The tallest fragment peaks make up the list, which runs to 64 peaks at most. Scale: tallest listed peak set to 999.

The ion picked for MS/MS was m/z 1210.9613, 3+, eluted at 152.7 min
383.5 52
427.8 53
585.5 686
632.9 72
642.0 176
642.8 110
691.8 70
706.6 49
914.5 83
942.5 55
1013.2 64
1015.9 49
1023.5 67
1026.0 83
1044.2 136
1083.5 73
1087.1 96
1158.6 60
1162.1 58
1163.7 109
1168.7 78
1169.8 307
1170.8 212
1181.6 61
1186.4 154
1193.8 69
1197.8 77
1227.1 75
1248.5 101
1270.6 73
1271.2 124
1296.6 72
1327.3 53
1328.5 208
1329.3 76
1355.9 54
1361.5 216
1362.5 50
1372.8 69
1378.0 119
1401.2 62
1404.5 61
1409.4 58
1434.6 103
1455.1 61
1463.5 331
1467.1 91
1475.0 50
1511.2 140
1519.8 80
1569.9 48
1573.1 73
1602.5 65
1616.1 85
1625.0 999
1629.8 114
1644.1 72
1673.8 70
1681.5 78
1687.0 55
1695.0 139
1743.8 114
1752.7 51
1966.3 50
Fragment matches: nothing assigned
Putative peptide: no confident match

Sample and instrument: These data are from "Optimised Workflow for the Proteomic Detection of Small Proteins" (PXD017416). The sample was obtained from Bacillus subtilis subsp. subtilis str. 168. Recorded for this sample: strain: 168 trp+; material: cells; extract: Lys-C digest; method: LTQ Orbitrap Elite, CID. MS/MS fragmentation: CID. The fragment scans are low resolution (about ±0.5 m/z).